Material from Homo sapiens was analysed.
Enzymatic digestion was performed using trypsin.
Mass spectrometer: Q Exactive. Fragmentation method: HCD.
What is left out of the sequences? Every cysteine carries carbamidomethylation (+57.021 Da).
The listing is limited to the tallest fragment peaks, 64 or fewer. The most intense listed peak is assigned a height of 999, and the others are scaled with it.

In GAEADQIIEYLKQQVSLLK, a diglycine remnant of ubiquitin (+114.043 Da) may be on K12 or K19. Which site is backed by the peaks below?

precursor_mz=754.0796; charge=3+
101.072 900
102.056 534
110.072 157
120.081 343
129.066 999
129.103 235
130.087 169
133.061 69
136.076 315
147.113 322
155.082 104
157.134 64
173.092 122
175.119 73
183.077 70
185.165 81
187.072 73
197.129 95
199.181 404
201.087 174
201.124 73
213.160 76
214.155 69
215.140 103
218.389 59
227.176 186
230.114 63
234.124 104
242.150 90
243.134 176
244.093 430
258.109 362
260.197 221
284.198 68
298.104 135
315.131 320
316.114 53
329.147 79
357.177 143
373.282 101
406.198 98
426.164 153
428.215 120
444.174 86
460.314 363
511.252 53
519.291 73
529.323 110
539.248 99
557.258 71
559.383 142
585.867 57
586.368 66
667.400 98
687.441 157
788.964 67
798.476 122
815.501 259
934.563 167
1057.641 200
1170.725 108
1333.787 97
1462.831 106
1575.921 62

K12, not K19, is consistent with y1 at 147.113, y4 at 460.314 and y7 at 815.501. The site is K12: GAEADQIIEYLK[+114.0429]QQVSLLK.

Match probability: 0.85
Competing matches: GAEADIQIEYLK[+114.0429]QQVSLLK [0.15]
Labelled peaks under the best match:
- 147.113: y1 +K
- 260.197: y2 +L
- 373.282: y3 +L
- 460.314: y4 +S
- 559.383: y5 +V
- 687.441: y6 +Q
- 815.501: y7 +Q
- 1057.641: y8 +K[+114.0429]
- 529.323: y8++
- 1170.725: y9 +L
- 585.867: y9++
- 1333.787: y10 +Y
- 667.400: y10++
- 1462.831: y11 +E
- 1575.921: y12 +I
- 129.066: b2 +GA
- 258.109: b3 +E
- 329.147: b4 +A
- 444.174: b5 +D
- 129.103: y1-H2O
- 130.087: y1-NH3
- 798.476: y7-NH3
- 426.164: b5-H2O
- 101.072: a2
- 230.114: a3
- 173.092: internal-AE-CO
- 183.077: internal-AE-H2O
- 187.072: internal-AD
- 199.181: internal-II-CO
- 201.087: internal-AE
- 201.124: internal-SL
- 214.155: internal-QI-CO
- 215.140: internal-IE-CO
- 227.176: internal-II
- 242.150: internal-QI
- 243.134: internal-IE
- 244.093: internal-DQ
- 298.104: internal-EAD-H2O
- 315.131: internal-ADQ
- 316.114: internal-EAD
- 357.177: internal-DQI
- 406.198: internal-IEY
- 428.215: internal-ADQI
- 519.291: internal-YLK[+114.0429]
- 102.056: Imm-E
- 136.076: Imm-Y
- 586.368: y9++ 13C